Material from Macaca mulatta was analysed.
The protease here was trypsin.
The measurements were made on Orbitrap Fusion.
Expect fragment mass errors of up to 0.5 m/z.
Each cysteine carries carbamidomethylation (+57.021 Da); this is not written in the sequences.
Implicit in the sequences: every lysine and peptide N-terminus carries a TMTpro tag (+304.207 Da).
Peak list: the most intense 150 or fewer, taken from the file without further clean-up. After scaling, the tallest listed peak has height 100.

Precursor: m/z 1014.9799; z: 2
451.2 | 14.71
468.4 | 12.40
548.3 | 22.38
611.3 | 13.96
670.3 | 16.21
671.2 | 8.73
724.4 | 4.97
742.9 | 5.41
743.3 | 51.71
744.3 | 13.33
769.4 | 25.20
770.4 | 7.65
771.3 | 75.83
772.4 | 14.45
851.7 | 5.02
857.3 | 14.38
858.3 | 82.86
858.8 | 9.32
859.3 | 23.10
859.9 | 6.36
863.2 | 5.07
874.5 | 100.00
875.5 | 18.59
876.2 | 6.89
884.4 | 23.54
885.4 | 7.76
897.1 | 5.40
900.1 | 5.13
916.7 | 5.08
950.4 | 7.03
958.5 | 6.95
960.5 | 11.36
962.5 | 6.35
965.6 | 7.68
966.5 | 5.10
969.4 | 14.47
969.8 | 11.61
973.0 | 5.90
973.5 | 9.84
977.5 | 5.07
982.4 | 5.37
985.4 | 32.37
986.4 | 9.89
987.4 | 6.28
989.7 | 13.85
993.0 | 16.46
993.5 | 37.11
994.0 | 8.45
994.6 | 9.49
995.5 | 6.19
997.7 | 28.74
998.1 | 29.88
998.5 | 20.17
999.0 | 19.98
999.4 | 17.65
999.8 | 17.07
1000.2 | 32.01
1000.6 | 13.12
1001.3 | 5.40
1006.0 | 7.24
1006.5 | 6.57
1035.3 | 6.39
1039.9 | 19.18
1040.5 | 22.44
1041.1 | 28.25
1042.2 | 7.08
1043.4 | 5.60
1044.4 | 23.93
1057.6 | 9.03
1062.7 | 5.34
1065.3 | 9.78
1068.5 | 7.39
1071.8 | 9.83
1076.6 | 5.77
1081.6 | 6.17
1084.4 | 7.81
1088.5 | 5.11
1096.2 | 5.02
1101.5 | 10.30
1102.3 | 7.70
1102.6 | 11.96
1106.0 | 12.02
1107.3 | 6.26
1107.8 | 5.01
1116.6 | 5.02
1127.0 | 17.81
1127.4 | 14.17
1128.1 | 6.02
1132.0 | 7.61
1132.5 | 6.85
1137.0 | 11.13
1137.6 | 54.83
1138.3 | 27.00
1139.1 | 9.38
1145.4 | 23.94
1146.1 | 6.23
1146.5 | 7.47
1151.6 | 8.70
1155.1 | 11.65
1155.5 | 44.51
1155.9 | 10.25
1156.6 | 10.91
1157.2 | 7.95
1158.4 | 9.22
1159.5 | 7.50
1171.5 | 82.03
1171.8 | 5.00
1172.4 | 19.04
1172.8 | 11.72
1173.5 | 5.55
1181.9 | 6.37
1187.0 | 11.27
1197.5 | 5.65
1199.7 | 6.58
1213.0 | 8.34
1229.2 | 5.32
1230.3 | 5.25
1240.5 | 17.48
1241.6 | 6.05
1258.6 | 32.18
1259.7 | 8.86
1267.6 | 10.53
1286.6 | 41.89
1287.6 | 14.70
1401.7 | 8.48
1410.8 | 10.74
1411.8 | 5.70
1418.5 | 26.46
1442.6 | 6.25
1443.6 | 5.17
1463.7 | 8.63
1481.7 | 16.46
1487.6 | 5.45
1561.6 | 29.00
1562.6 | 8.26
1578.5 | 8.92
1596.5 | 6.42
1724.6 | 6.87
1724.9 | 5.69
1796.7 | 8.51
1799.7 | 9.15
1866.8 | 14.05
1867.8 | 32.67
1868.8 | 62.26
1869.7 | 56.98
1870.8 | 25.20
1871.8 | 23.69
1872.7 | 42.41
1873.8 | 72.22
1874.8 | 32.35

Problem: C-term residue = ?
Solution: Lysine, symbol K.

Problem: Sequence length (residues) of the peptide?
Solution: Length: 10 residues.

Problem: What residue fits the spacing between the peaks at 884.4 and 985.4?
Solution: A gap of 101.0 fits threonine (T), residue mass 101.0.

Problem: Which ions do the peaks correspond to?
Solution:
y1	451.2
y2	611.3
y3	771.3
y4	884.4
y5	985.4
y6	1171.5
y7	1286.6
y8	1401.7
y9	1561.6
b1	468.4
b3	743.3
b4	858.3
b5	1044.4
b6	1145.4
b7	1258.6
b8	1418.5
b9	1578.5
b6-H2O	1127.4
b7-H2O	1240.5
prec-H2O^2	1006.0
b3 iso1	744.3
y3 iso1	772.4
y4 iso1	885.4
y5 iso1	986.4
b7-H2O iso1	1241.6
b7 iso1	1259.7
y7 iso1	1287.6
y9 iso1	1562.6

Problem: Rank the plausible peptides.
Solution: YCDDWTICCK, probability 0.99

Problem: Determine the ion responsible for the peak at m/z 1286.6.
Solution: The signal at m/z 1286.6 corresponds to y7, namely the last 7 residues (DWTICCK), charge 1+.

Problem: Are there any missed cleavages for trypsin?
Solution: None.

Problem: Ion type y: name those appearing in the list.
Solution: y1, y2, y3, y4, y5, y6, y7, y8 and y9.